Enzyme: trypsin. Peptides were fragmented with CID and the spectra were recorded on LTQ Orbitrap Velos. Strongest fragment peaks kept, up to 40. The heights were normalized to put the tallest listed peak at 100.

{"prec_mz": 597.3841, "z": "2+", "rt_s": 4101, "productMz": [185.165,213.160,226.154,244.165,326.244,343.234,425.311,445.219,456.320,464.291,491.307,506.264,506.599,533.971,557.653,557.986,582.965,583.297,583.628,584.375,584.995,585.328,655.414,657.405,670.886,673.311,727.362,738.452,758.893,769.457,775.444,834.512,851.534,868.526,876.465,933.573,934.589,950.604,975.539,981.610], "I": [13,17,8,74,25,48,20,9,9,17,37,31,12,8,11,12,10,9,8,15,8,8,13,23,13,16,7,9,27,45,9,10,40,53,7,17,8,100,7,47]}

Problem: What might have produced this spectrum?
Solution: VIIVNAQIVPK [99%]

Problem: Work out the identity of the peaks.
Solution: [(185.165, "a2"), (213.160, "b2"), (226.154, "y2-H2O"), (244.165, "y2"), (326.244, "b3"), (343.234, "y3"), (425.311, "b4"), (456.320, "y4"), (491.307, "y9(2+)"), (584.375, "y5"), (655.414, "y6"), (738.452, "b7"), (769.457, "y7"), (834.512, "b8-NH3"), (851.534, "b8"), (868.526, "y8"), (933.573, "b9-NH3"), (950.604, "b9"), (981.610, "y9")]

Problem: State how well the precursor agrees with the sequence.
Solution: theoretical_mz=597.3844; error=-0.6 ppm.

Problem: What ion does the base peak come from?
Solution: The annotation at m/z 950.604 is b9, which stands for the first 9 residues (VIIVNAQIV), charge 1+.

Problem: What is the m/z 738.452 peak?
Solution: Peak at m/z 738.452, assigned b7: the first 7 residues (VIIVNAQ), charge 1+.

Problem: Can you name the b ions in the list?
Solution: b2, b3, b4, b7, b8 and b9.